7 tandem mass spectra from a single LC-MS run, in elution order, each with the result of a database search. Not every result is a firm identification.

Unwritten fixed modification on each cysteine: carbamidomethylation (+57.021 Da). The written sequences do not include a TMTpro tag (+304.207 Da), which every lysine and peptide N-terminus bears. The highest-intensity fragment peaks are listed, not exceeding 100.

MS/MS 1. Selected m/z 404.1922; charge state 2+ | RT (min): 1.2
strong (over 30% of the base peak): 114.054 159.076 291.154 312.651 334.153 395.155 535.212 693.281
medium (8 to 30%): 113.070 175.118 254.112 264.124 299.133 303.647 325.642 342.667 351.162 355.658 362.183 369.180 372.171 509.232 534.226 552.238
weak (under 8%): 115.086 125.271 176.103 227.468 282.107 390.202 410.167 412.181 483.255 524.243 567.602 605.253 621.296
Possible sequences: none found

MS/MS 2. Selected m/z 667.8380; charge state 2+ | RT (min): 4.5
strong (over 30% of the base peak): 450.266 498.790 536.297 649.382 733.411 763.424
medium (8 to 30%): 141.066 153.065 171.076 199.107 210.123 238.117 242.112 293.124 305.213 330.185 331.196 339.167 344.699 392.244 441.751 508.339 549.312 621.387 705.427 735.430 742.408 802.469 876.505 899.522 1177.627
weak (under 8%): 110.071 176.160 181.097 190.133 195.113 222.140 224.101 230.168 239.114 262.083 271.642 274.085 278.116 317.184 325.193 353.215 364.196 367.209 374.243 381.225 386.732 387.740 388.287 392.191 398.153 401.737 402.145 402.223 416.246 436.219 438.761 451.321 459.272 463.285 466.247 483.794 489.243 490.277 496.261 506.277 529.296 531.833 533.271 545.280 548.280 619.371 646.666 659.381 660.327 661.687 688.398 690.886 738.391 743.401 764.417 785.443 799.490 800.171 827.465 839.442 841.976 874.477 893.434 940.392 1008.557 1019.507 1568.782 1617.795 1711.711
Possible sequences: no peptide assigned

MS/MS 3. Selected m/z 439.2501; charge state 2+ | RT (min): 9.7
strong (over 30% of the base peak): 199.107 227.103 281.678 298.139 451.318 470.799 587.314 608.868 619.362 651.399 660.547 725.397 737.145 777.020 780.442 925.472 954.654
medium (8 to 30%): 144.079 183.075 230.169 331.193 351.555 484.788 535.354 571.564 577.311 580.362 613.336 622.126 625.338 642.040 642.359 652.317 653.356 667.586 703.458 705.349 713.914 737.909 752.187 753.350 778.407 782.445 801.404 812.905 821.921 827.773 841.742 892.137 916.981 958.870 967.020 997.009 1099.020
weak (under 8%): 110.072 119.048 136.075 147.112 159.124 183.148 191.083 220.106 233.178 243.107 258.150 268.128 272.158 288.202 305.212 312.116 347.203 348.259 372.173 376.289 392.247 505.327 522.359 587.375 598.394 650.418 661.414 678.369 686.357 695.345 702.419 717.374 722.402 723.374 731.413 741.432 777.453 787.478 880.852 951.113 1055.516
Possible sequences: unassigned

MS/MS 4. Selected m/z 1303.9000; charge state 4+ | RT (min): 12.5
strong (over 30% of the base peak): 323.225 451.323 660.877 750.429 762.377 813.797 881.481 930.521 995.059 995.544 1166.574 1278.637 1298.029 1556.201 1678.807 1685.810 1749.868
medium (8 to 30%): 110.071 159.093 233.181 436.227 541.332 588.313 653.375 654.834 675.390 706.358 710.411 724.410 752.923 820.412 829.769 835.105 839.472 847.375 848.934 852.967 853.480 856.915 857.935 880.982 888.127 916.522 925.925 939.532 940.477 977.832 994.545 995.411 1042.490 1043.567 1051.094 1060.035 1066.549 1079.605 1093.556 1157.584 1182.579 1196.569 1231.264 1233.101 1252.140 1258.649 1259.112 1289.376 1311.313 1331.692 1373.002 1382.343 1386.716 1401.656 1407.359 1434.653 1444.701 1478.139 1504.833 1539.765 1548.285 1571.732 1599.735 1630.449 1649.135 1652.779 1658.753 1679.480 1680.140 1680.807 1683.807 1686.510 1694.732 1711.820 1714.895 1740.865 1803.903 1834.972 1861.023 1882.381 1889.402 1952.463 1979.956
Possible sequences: unassigned

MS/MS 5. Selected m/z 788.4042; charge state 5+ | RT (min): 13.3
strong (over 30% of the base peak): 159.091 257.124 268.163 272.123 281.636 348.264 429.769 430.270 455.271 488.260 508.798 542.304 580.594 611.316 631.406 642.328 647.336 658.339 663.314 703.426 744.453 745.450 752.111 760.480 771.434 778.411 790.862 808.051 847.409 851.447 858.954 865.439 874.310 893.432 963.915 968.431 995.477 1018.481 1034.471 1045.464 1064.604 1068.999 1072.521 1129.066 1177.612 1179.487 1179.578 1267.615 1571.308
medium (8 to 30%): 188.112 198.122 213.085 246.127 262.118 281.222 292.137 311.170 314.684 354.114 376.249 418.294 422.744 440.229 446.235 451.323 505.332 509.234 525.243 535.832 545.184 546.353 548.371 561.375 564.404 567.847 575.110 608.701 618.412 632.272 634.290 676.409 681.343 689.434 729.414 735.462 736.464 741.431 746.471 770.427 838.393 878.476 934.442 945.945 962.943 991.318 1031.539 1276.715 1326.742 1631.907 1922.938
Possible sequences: no confident match

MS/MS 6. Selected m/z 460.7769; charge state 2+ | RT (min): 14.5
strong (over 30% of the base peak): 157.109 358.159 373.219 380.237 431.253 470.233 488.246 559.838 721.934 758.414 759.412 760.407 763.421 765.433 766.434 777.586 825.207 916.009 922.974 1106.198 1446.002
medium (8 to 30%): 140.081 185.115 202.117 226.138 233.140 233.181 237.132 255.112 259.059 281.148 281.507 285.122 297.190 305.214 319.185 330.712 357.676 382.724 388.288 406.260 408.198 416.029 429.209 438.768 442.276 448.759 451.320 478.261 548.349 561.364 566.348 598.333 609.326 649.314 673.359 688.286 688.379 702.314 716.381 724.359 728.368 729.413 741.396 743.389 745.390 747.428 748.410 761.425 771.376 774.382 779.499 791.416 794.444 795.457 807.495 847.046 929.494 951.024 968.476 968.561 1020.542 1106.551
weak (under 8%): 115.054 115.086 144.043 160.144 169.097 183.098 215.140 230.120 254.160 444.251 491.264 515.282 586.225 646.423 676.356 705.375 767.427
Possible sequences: unidentified

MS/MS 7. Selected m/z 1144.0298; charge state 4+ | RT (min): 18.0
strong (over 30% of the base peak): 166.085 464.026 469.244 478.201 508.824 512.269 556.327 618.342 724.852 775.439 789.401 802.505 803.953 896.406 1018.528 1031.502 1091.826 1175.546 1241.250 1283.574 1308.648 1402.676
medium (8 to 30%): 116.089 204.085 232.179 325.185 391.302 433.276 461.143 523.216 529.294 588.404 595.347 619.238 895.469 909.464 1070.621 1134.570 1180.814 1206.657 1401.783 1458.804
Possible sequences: not identified

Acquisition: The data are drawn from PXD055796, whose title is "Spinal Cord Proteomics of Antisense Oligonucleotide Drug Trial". Sample: Homo sapiens. Urea lysis, LysC/trypsin digestion, HLB desalting, TMT labelling with a pooled internal standard per batch, high-pH reversed-phase offline fractionation, nano C18 180-min gradient, data-dependent HCD MS/MS on Orbitrap Astral. Sample details: run type: fraction series; material: spinal cord tissue; extract: high-pH reversed-phase peptide fraction; fraction: 05. Protease for the digest: trypsin. Instrument: Orbitrap Astral, HCD.